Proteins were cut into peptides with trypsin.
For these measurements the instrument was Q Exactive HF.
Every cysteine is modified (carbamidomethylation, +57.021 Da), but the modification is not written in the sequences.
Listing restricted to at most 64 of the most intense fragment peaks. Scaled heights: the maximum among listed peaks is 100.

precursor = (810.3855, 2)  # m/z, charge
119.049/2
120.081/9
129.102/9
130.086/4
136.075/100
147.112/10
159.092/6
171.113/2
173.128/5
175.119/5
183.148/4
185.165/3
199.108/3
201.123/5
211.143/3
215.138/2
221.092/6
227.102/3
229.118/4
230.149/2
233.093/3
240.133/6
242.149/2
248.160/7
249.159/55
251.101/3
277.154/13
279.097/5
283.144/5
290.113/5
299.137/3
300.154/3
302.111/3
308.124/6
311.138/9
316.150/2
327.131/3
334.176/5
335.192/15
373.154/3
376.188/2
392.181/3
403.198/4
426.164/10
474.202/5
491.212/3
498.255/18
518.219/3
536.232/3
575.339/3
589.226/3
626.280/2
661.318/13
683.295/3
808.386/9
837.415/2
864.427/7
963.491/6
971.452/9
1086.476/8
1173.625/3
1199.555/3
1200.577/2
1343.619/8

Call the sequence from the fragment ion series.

The 2+ precursor ion, m/z 810.3855, has neutral mass 1618.756 Da.

Stepping through the y ions from the C-terminus, beginning from water plus a proton (19.018):
y1 147.112: +128.094 = K
y2 248.160: +101.048 = T
y3 335.192: +87.032 = S
y4 498.255: +163.063 = Y
y5 661.318: +163.063 = Y
y6 808.386: +147.068 = F
y7 971.452: +163.066 = Y
y8 1086.476: +115.024 = D
y9 1199.555: +113.079 = L/I
y11 1343.619: +144.064 = a gap, perhaps G + S
From the last y ion to the intact peptide (MH+): 276.14 = a gap, perhaps L/I + Y

Starting from a proton (1.007), the b series reads from the N-terminus:
b2 277.154: +276.147 = a gap, perhaps L/I + Y
b3 334.176: +57.022 = G

Between the cleavages of b 334.176 and y 1199.555, by the precursor mass: 87.04 = S

Together the steps give <gap 276.147>GSLDYFYYSTK, with each open stretch written as its mass. Each L may be isoleucine.

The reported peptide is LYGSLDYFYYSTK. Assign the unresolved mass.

276.147 = LY (calculated 276.147)
Calculated mass 1618.756 Da; observed 1618.756 Da.

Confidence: 99%
Peak labels: 147.112 = y1, 248.160 = y2, 335.192 = y3, 498.255 = y4, 661.318 = y5, 808.386 = y6, 971.452 = y7, 1086.476 = y8, 1199.555 = y9, 1343.619 = y11, 277.154 = b2, 334.176 = b3, 129.102 = y1-H2O, 130.086 = y1-NH3, 230.149 = y2-H2O, 403.198 = b4-H2O, 249.159 = a2, 173.128 = int SL-CO, 201.123 = int SL, 221.092 = int YG, 229.118 = int LD, 233.093 = int YS-H2O, 251.101 = int YS, 279.097 = int DY, 283.144 = int YF-CO, 290.113 = int YGS-H2O, 299.137 = int YY-CO, 308.124 = int YGS, 311.138 = int YF, 316.150 = int SLD, 327.131 = int YY, 392.181 = int LDY, 426.164 = int DYF, 474.202 = int YFY, 589.226 = int DYFY, 120.081 = F immonium, 136.075 = Y immonium